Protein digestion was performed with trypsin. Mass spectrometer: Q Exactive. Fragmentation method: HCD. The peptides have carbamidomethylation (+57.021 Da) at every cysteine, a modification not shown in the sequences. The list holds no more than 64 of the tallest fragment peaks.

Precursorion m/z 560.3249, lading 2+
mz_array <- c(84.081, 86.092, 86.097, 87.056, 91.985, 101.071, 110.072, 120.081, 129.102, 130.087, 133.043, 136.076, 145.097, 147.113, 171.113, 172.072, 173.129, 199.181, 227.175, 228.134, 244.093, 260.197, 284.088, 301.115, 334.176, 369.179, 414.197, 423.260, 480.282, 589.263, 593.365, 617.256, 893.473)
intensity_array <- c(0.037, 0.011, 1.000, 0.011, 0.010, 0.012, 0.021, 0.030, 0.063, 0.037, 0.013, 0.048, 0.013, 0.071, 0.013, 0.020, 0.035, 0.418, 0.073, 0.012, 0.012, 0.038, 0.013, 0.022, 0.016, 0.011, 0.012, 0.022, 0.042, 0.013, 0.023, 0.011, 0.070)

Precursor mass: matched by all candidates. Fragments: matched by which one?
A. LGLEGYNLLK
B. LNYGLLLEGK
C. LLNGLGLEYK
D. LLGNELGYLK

Candidate D. Matched fragment ions of the b and y series: 3 for A, 2 for B, 3 for C and 7 for D.

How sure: almost certain, 99%
Fragment annotation: 147.113 -> y1, 260.197 -> y2, 423.260 -> y3, 480.282 -> y4, 593.365 -> y5, 893.473 -> y8, 227.175 -> b2, 129.102 -> y1-H2O, 130.087 -> y1-NH3, 199.181 -> a2, 171.113 -> internal LG, 172.072 -> internal GN, 244.093 -> internal NE, 301.115 -> internal GNE, 334.176 -> internal LGY, 414.197 -> internal LGNE, 84.081 -> immonium K-NH3, 86.097 -> immonium L/I, 87.056 -> immonium N, 136.076 -> immonium Y